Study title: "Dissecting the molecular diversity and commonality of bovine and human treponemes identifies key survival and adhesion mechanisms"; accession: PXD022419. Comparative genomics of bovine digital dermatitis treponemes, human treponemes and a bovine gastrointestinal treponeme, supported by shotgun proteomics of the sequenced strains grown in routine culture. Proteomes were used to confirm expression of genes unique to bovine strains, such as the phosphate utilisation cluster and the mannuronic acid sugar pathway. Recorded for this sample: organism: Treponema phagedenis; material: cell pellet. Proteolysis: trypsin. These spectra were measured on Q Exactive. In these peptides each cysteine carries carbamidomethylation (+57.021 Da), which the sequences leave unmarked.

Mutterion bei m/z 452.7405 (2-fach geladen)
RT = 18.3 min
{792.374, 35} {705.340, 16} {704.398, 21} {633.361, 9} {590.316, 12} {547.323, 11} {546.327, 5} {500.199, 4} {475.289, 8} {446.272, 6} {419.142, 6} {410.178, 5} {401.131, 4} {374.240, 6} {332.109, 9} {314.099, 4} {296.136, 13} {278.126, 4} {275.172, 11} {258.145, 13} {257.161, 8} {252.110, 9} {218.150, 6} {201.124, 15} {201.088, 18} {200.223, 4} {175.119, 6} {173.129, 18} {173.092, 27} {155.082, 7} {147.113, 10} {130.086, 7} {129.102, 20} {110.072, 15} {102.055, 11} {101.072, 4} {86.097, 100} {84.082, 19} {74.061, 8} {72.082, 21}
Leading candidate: AEASASGIAK (0.99)
Formula: C37H65N11O15 | Error: +0.3 ppm | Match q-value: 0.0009 | Observed mass: 903.466 Da
Fragment ions:
86.097	immonium L/I
173.092	a2
704.398	y8
129.102	y1-H2O
84.082	immonium K-NH3
201.088	b2
201.124	y2-NH3
258.145	internal SGI
102.055	immonium E
147.113	y1
633.361	y7
475.289	y5
130.086	y1-NH3
218.150	y2
546.327	y6